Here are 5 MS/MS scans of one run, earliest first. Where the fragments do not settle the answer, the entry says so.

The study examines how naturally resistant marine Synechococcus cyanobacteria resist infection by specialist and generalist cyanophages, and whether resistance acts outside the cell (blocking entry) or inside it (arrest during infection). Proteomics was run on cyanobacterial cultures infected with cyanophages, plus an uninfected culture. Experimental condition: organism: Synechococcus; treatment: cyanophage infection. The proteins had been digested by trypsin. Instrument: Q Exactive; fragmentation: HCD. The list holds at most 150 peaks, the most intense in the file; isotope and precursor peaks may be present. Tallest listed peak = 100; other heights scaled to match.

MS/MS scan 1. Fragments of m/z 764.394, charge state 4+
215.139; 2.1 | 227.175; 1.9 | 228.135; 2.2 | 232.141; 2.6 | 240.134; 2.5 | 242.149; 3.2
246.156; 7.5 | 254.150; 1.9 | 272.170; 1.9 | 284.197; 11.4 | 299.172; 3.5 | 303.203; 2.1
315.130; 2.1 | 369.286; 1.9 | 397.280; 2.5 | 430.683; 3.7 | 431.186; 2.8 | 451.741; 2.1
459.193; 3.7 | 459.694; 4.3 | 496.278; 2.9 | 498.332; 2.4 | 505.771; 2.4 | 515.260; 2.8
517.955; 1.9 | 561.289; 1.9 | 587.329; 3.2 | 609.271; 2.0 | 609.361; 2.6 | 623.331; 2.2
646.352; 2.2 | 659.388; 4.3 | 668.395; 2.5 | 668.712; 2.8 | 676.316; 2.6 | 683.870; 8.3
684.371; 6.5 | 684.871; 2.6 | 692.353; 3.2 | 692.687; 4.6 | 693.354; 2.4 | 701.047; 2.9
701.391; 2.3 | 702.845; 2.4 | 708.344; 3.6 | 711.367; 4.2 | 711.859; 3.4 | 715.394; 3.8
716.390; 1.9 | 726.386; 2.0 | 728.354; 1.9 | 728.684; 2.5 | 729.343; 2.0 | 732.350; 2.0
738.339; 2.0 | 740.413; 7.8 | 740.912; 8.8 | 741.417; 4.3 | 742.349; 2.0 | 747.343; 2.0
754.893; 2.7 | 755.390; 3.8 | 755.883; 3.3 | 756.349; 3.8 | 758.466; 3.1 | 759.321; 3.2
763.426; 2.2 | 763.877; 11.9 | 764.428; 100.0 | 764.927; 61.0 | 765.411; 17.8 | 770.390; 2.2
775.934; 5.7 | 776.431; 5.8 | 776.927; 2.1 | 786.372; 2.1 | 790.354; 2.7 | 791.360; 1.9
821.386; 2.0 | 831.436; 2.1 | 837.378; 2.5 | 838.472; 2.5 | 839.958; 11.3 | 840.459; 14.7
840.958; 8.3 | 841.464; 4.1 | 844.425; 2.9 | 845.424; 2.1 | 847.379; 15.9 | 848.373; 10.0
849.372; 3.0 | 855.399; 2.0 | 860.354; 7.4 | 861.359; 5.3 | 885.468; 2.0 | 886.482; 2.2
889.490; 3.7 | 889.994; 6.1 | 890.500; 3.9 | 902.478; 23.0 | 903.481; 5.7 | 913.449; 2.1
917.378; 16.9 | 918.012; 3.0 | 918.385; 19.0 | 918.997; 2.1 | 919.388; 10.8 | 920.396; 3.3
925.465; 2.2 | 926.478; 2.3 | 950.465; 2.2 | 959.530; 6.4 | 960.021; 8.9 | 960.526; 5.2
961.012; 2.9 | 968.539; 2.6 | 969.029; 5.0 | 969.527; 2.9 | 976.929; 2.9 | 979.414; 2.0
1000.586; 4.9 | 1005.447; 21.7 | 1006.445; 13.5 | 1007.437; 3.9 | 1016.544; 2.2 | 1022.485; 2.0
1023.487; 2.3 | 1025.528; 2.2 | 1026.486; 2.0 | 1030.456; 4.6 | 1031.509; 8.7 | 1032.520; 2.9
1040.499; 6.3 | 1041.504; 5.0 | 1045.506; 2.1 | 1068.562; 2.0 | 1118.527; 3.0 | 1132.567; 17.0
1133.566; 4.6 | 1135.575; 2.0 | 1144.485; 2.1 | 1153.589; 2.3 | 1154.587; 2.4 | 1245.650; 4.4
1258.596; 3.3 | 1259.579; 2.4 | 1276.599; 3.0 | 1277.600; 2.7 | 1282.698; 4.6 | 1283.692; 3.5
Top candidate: IKEQAKPIADSNAIAQVGTISAGNDEEVGK as its M+1 isotope - 0.80; IKEQAKPIADSNAIAQ(+0.98)VGTISAGNDEEVGK - 0.10
Deamidation and a 13C precursor both add about 1 Da.
Neutral mass: 3053.547 Da (M+1 peak)
Fragment assignments, assuming the first: y10 at 1005.447; y8 at 847.379; b16++ isotope at 840.459; y10 isotope at 1006.445; b16++ at 839.958; b19-NH3++ at 960.021; b14++ isotope at 740.912; b13++ at 683.870; b16++ 2nd isotope at 840.958; b14++ at 740.413; b13++ isotope at 684.371; b19-H2O++ at 959.530; b17++ isotope at 889.994; b15++ isotope at 776.431; b15++ at 775.934; b19-NH3++ isotope at 960.526; b14++ 2nd isotope at 741.417; b16++ 3rd isotope at 841.464; b17++ 2nd isotope at 890.500; b17++ at 889.490; int(NAI) at 299.172; y13-H2O at 1258.596; y13 at 1276.599; b18++ at 918.012; y11 at 1118.527; y17++ at 844.425; y7 at 790.354; y13 isotope at 1277.600; b13++ 2nd isotope at 684.871; b19++ at 968.539; y6 at 676.316; y13-NH3 at 1259.579; b20-NH3++ at 1016.544; b16-NH3++ at 831.436; y3 at 303.203; b15++ 2nd isotope at 776.927; y7 isotope at 791.360; y5 at 561.289

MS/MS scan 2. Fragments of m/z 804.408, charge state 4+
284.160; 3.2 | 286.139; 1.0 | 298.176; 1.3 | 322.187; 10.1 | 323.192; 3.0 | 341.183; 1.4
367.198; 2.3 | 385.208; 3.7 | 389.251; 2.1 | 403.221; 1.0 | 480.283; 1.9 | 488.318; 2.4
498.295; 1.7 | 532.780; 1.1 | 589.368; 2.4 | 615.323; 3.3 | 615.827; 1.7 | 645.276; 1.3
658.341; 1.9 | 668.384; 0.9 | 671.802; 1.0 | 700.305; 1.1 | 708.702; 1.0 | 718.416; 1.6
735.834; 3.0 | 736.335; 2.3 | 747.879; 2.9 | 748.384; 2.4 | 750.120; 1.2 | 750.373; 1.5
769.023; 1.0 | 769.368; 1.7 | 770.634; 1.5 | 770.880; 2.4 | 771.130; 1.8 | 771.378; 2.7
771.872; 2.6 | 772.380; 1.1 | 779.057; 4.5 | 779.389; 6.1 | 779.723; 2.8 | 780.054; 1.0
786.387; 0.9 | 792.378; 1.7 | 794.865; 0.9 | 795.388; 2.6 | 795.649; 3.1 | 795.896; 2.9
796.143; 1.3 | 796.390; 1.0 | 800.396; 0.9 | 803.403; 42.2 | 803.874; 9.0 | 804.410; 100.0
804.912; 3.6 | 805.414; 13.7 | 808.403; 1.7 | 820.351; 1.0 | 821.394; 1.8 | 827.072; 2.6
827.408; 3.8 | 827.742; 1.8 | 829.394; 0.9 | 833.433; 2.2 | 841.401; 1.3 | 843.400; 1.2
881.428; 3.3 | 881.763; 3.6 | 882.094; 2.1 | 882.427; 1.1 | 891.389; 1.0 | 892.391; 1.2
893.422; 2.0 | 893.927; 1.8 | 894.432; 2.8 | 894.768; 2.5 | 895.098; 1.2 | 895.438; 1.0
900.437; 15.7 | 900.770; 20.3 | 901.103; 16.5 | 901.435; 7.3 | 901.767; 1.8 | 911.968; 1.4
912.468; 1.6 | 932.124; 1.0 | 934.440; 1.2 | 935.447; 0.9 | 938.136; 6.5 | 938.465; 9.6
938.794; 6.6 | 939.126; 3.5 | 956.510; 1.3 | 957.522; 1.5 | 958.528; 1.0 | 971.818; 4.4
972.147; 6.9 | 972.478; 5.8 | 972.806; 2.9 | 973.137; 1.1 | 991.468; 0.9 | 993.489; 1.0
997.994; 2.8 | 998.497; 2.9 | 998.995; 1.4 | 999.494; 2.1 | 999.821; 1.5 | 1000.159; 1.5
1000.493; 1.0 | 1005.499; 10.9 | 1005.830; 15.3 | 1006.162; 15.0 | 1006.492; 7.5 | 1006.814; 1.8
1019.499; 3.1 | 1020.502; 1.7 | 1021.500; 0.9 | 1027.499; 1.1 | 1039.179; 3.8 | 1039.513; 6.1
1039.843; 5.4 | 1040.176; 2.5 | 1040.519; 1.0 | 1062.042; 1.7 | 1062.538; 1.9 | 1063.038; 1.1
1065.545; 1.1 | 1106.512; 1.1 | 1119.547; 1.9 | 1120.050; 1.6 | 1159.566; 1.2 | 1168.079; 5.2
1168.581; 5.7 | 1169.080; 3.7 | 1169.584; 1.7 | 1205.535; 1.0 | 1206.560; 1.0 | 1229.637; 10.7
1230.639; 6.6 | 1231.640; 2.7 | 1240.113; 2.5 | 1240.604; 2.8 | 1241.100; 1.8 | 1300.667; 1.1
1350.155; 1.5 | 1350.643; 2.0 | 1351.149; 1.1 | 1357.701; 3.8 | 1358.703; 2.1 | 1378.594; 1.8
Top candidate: VTTTIGYGSPN(+0.98)KGDTAGVHGAPLGEDETVLTR - 0.90
Formula: C137H220N38O51; Calculated monoisotopic mass: 3213.5790 Da; Intensity explained: 53%; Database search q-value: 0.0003; Neutral mass: 3213.603 Da
Fragment assignments: y27+++ isotope at 900.770; y27+++ 2nd isotope at 901.103; y27+++ at 900.437; y30+++ isotope at 1005.830; y30+++ 2nd isotope at 1006.162; y30+++ at 1005.499; y11 at 1229.637; y28+++ isotope at 938.465; y30+++ 3rd isotope at 1006.492; y27+++ 3rd isotope at 901.435; y29+++ isotope at 972.147; y28+++ 2nd isotope at 938.794; y11 isotope at 1230.639; y28+++ at 938.136; y31+++ isotope at 1039.513; y23+++ isotope at 779.389; y29+++ 2nd isotope at 972.478; y23++ isotope at 1168.581; y31+++ 2nd isotope at 1039.843; y23++ at 1168.079; y23+++ at 779.057; y29+++ at 971.818; y13 at 1357.701; y25+++ isotope at 827.408; y31+++ at 1039.179; b4-H2O at 385.208; y23++ 2nd isotope at 1169.080; y26+++ isotope at 881.763; y28+++ 3rd isotope at 939.126; y26+++ at 881.428; y11++ at 615.323; b3-H2O at 284.160; y9 at 1019.499; y29+++ 3rd isotope at 972.806; y20++ isotope at 998.497; y14++ at 747.879; y20++ at 997.994; y23+++ 2nd isotope at 779.723; y25++ isotope at 1240.604; y11 2nd isotope at 1231.640; y25+++ at 827.072; y25++ at 1240.113; y31+++ 3rd isotope at 1040.176; y4 at 488.318; y14++ isotope at 748.384; y5 at 589.368; y7 at 833.433; y3 at 389.251; y26+++ 2nd isotope at 882.094; y20++ 3rd isotope at 999.494; y13 isotope at 1358.703; y22++ at 1119.547; y21++ isotope at 1062.538; y25++ 2nd isotope at 1241.100; y25+++ 2nd isotope at 827.742; y21++ at 1062.042; y9 isotope at 1020.502; b5-H2O at 498.295; y11++ isotope at 615.827; y23++ 3rd isotope at 1169.584; y22++ isotope at 1120.050; y6 at 718.416; y18++ isotope at 912.468; y27++ at 1350.155; int(PN(+0.98)K) at 341.183; y18++ at 911.968; y20++ 2nd isotope at 998.995; y23-NH3++ at 1159.566; y26+++ 3rd isotope at 882.427; y12 at 1300.667; y21++ 2nd isotope at 1063.038; b4 at 403.221; b21++ at 993.489; y23+++ 3rd isotope at 780.054; y9 2nd isotope at 1021.500

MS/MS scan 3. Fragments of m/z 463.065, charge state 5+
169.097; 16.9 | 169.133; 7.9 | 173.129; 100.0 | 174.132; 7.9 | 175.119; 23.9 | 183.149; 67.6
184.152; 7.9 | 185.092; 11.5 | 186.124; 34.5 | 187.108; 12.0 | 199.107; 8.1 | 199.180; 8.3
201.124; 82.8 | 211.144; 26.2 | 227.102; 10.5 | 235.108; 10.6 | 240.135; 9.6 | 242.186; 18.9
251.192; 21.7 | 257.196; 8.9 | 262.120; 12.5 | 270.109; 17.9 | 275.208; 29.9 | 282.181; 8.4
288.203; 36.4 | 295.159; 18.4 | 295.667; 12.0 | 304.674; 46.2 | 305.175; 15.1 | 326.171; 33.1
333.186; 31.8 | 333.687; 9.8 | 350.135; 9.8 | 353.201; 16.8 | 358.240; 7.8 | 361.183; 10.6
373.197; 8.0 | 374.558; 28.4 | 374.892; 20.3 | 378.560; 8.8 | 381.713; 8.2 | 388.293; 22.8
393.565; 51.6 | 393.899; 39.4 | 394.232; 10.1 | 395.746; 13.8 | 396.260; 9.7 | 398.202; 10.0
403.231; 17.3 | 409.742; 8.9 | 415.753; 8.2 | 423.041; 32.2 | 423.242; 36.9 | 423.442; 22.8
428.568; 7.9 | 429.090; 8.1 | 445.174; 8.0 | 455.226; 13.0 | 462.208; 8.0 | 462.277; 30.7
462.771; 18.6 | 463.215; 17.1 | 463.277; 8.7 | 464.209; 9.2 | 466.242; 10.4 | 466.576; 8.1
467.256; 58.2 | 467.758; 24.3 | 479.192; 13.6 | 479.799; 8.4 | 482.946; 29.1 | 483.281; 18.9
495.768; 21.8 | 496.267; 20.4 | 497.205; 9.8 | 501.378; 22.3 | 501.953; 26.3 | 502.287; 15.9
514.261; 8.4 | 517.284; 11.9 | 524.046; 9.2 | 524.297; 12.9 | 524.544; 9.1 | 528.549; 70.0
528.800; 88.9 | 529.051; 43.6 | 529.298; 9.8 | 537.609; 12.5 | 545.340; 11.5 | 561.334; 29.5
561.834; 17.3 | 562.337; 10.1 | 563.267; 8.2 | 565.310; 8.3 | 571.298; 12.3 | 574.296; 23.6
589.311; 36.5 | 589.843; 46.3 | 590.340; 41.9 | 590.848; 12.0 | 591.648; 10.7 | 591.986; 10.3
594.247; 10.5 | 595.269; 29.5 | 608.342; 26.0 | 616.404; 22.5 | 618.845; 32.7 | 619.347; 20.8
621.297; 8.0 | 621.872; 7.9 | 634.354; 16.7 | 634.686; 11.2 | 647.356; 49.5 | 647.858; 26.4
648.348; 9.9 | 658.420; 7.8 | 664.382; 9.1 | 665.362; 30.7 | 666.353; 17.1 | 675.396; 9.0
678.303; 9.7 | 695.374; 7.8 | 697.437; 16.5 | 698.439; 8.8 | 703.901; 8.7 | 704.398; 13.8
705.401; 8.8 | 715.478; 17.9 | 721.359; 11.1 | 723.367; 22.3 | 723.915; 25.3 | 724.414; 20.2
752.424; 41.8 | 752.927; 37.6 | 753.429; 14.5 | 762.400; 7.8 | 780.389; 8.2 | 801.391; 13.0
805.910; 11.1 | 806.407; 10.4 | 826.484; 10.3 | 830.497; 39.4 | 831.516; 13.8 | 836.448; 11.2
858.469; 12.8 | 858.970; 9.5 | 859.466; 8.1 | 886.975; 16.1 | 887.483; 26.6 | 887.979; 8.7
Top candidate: LSPIKPGDPIDYK(+57.02)DVDLLKK - 0.35; LSPIKPGDPID(+57.02)YKDVDLLKK - 0.15; (+57.02)-LSPIKPGDPIDYKDVDLLKK - 0.05; LSPIK(+57.02)PGDPIDYKDVDLLKK - 0.05
The fragments leave the site open.
Neutral mass: 2310.289 Da
Fragment assignments, assuming the first: a2 at 173.129; b2 at 201.124; y9+++ at 393.565; y10++ at 647.356; y9++ at 589.843; y9++ isotope at 590.340; y12++ at 752.424; y9+++ isotope at 393.899; y7 at 830.497; y12++ isotope at 752.927; y18^5 isotope at 423.242; int(DPI) at 326.171; y18^5 at 423.041; y2 at 275.208; int(PGDPID) at 595.269; y15++ isotope at 887.483; y10++ isotope at 647.858; y12+++ at 501.953; int(PIKPGD) at 608.342; y18^5 2nd isotope at 423.442; y3 at 388.293; y5 at 616.404; y4 at 501.378; y4++ at 251.192; y6 at 715.478; int(PGD) at 270.109; y16+++ at 634.354; y15++ at 886.975; y12+++ isotope at 502.287; y12++ 2nd isotope at 753.429; y18+++ at 704.398; y16+++ isotope at 634.686; y15+++ at 591.648; y15+++ isotope at 591.986; y9+++ 2nd isotope at 394.232; int(KPGD) at 398.202; int(IKPG) at 396.260; y2-H2O at 257.196; y11++ at 703.901; y15++ 2nd isotope at 887.979; y7++ at 415.753; a2 isotope at 174.132; y6++ at 358.240

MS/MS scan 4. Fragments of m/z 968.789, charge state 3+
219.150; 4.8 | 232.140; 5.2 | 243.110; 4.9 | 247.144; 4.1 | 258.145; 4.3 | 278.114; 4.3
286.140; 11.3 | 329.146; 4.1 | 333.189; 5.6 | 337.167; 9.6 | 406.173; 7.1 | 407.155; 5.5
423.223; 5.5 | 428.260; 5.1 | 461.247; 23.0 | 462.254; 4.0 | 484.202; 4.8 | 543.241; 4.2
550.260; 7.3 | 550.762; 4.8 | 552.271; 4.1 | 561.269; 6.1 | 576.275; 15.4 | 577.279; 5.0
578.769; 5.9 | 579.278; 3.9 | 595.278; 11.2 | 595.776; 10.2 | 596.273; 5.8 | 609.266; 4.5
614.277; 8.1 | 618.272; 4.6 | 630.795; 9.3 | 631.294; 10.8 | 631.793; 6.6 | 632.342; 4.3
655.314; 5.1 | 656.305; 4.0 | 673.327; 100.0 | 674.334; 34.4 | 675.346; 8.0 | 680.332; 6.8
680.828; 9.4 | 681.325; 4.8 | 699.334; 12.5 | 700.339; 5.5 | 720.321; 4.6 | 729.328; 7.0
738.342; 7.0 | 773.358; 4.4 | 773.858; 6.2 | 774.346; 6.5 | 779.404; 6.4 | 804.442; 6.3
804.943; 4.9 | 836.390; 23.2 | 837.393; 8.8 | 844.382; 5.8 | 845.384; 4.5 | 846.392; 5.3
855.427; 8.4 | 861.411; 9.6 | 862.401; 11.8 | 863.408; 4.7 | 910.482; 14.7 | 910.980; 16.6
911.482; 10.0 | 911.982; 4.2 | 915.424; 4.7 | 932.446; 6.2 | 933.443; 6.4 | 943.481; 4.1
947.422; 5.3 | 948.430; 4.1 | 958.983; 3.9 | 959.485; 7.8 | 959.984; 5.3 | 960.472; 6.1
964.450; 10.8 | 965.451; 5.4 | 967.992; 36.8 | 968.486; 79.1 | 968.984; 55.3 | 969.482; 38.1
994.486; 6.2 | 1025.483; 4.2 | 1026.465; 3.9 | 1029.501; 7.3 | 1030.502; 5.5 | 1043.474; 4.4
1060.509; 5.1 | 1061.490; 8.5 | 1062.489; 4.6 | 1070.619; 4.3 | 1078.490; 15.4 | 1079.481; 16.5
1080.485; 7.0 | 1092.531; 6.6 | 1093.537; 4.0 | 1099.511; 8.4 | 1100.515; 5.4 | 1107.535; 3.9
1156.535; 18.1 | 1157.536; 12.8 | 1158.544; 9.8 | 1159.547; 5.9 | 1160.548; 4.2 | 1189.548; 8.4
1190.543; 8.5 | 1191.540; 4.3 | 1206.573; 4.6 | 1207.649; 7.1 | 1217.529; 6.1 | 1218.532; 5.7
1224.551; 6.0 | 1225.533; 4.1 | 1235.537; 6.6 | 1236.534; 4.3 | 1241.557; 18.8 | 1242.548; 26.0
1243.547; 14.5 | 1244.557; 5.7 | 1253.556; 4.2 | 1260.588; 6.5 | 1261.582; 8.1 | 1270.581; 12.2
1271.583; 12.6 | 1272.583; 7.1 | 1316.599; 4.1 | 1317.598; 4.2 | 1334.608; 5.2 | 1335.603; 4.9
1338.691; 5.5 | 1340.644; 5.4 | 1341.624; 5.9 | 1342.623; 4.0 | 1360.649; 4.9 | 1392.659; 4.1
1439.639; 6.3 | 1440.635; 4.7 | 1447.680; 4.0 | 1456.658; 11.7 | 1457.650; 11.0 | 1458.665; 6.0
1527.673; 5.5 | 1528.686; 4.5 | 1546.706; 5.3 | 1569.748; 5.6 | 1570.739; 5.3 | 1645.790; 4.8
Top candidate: VFQDALGDC(+57.02)QTVIWNGPM(+15.99)GVFEFEK as its M+1 isotope - 0.95
Formula: C131H191N31O40S2; Calculated monoisotopic mass: 2902.3306 Da; Intensity explained: 23%; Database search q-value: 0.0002; Neutral mass: 2903.345 Da (M+1 peak)
Fragment assignments: y10 at 1156.535; y18-NH3++ at 1078.490; y10 isotope at 1157.536; y11 isotope at 1271.583; y5 at 699.334; y11 at 1270.581; y12 at 1456.658; int(LGD) at 286.140; y12 isotope at 1457.650; y10 2nd isotope at 1158.544; y7 at 855.427; y9 at 1099.511; y9++ at 550.260; y11 2nd isotope at 1272.583; b11 at 1235.537; y10-CH4SO at 1092.531; y12-NH3 at 1439.639; b5 at 561.269; b11-H2O at 1217.529; y12 2nd isotope at 1458.665; y10 3rd isotope at 1159.547; y10++ at 578.769; b11-H2O isotope at 1218.532; y13 at 1569.748; y5 isotope at 700.339; y3 at 423.223; y9 isotope at 1100.515; b8 at 846.392; y13 isotope at 1570.739; b12 at 1334.608; b12 isotope at 1335.603; a2 at 219.150; y9++ isotope at 550.762; y12-NH3 isotope at 1440.635; y11-CH4SO at 1206.573; y12-NH3++ at 720.321; b11 isotope at 1236.534; y2-H2O at 258.145; y11-NH3 at 1253.556; b12-NH3 at 1317.598; y12-CH4SO at 1392.659; y4 at 552.271; b12-H2O at 1316.599; b2 at 247.144; b13 at 1447.680; y10-CH4SO isotope at 1093.537

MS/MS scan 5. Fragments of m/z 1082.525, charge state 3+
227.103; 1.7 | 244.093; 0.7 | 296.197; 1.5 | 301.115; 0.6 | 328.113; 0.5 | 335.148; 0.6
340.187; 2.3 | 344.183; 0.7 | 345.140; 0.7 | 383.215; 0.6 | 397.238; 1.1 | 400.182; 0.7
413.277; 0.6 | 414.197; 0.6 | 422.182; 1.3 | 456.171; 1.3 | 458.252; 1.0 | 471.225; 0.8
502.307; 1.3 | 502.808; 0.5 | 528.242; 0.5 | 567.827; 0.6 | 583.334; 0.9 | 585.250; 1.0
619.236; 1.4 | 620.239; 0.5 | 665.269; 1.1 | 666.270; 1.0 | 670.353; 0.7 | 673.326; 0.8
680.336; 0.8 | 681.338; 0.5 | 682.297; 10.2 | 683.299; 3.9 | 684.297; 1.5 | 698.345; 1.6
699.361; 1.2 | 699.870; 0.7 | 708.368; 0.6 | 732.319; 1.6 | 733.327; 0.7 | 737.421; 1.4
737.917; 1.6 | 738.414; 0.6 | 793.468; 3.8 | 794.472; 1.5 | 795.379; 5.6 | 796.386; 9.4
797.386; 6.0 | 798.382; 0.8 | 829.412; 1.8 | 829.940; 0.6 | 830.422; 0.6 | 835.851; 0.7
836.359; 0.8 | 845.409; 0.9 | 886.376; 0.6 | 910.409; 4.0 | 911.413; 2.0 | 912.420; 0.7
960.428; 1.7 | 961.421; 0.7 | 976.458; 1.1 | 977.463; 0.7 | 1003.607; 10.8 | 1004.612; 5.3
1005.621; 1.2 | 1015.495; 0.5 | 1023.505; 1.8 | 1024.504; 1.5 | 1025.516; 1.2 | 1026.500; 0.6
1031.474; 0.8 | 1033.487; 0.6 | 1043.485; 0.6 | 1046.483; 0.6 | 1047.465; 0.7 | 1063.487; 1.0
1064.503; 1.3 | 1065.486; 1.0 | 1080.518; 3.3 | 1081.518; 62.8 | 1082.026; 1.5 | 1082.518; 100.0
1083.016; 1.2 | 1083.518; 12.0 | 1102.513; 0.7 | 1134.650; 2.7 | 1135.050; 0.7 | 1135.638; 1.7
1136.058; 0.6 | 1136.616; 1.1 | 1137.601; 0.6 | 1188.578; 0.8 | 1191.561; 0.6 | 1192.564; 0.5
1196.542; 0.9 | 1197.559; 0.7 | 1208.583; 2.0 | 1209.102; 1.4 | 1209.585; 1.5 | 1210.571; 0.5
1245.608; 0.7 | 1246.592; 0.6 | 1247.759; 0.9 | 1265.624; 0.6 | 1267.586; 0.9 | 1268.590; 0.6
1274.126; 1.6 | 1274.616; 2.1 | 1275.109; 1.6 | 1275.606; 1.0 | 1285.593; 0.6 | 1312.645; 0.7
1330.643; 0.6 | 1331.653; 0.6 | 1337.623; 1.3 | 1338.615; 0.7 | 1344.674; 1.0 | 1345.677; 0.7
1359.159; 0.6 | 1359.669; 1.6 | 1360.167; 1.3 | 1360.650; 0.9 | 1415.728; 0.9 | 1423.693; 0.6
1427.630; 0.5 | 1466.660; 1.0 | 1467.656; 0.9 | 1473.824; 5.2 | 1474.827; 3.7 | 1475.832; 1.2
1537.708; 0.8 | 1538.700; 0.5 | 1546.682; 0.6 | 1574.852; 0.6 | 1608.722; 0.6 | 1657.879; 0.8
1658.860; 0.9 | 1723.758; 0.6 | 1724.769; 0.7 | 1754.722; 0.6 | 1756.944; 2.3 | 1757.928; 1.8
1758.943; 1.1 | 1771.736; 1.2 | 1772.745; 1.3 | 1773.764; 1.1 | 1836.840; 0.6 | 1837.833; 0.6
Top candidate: VGAGDQGIMFGYAC(+57.02)NETPELMPLPISLAHR as its M+1 isotope - 0.99
Formula: C142H222N38O43S3; Calculated monoisotopic mass: 3243.5515 Da; Intensity explained: 19%; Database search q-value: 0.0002; Neutral mass: 3244.553 Da (M+1 peak)
Fragment assignments: y9 at 1003.607; y9 isotope at 1004.612; y13 at 1473.824; y7 at 793.468; y13 isotope at 1474.827; y10 at 1134.650; int(PEL) at 340.187; y21++ at 1208.583; b8 at 698.345; y22++ at 1274.126; y24++ isotope at 1359.669; y13++ isotope at 737.917; y7 isotope at 794.472; y13++ at 737.421; y9++ at 502.307; b17 isotope at 1772.745; y24++ 2nd isotope at 1360.167; y13 2nd isotope at 1475.832; y9 2nd isotope at 1005.621; b17 at 1771.736; y7++ at 397.238; b10 at 976.458; b12 at 1196.542; b13 at 1267.586; y5 at 583.334; int(PELM) at 471.225; b8-H2O at 680.336; int(AGD) at 244.093; y20++ at 1135.050; a8 at 670.353; int(NET) at 345.140; b5 at 400.182; b10 isotope at 977.463; y23++ at 1330.643; y24++ at 1359.159; y10++ at 567.827; b17-NH3 at 1754.722; b13 isotope at 1268.590; y13++ 2nd isotope at 738.414; int(GDQ) at 301.115; b11 at 1033.487; y14 at 1574.852; int(DQGI) at 414.197; y3 at 383.215; y22-NH3++ at 1265.624; b6 at 528.242; y9++ isotope at 502.808; b8-H2O isotope at 681.338; b14 at 1427.630